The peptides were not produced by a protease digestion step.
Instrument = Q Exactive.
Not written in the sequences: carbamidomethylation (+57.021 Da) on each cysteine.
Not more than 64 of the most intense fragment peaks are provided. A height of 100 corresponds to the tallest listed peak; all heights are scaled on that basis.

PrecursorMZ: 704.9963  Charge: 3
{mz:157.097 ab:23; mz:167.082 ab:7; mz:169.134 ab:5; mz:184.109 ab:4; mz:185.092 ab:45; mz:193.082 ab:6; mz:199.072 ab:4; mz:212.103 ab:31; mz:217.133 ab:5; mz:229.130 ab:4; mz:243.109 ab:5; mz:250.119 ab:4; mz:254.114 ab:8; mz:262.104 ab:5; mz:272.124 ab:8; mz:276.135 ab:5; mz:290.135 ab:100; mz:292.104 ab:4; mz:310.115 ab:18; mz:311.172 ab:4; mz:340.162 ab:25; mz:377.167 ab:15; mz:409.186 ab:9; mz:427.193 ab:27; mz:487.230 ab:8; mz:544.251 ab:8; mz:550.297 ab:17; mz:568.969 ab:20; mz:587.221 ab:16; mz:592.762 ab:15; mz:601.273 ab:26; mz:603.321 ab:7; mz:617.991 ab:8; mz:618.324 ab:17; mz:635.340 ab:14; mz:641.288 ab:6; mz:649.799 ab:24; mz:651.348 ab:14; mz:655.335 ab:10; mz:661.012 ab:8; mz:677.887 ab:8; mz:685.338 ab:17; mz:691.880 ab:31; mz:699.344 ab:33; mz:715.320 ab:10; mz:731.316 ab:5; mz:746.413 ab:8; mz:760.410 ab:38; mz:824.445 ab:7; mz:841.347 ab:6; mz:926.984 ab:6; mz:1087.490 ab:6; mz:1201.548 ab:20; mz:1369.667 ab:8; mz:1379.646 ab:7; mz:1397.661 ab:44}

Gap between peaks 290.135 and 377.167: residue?
Measured gap 87.032 versus residue mass 87.032: a match to serine (S).

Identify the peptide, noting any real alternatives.
  DGHGGYKPFQNPVPNQSPSS	99%

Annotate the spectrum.
193.082  y2 +SS
290.135  y3 +P
377.167  y4 +S
310.115  b3 +DGH
587.221  b6 +GGY
715.320  b7 +K
1087.490  b10 +PFQ
544.251  b10²⁺
1201.548  b11 +N
601.273  b11²⁺
649.799  b12²⁺ +P
1397.661  b13 +V
272.124  y3-H2O
292.104  b3-H2O
592.762  b11-NH3²⁺
641.288  b12-NH3²⁺
1379.646  b13-H2O
1369.667  a13
157.097  internal-SP-CO
167.082  internal-SP-H2O
184.109  internal-NP-CO
185.092  internal-SP
212.103  internal-NP
243.109  internal-QN
276.135  internal-FQ
311.172  internal-NPV
340.162  internal-QNP
427.193  internal-PNQS
487.230  internal-PFQN

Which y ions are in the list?
y2, y3 and y4.